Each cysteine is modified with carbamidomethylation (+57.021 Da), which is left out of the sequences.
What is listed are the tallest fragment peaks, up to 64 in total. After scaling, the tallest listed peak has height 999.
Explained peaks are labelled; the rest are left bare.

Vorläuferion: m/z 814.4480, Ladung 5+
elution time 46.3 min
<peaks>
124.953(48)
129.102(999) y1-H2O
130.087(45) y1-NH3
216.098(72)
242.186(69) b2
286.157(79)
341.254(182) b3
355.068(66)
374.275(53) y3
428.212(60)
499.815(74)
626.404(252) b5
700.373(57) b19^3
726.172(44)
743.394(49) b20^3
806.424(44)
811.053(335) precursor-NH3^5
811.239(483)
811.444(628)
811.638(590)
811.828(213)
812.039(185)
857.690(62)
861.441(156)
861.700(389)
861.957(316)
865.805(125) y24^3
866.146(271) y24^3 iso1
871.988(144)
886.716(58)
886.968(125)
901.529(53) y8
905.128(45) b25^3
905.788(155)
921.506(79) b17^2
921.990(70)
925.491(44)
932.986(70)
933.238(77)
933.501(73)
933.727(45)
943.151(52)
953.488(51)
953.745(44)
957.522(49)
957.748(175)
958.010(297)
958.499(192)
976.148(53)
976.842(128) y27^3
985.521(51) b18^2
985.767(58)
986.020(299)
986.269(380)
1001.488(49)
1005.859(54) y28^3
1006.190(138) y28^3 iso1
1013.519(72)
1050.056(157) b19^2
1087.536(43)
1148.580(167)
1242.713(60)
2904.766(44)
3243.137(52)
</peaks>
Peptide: KLVWVPSDKSGFEPASLKEEVGEEAIVELVENGKKVK - 90%
Error: +5.0 ppm | Intensity explained: 33% | From protein: Myosin-9 (MYH9, P35579) | Order not shown by the fragments: K1-L2, W4-V5, P6-K9, G11-E13, P14-L17, V21-A25, I26-L29, V30-K34, K35-K37

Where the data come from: The sample under study is from Homo sapiens. Experimental condition: strain: HUVEC; material: endothelial cell lysate immunoprecipitate; genotype: p130Cas 15F mutant overexpression; treatment: VEGF; time: 60 min; extract: p130Cas IP; method: nanoLC-MS/MS Q Exactive, label-free DDA. Protein digestion was performed with trypsin. Fragmentation technique: HCD.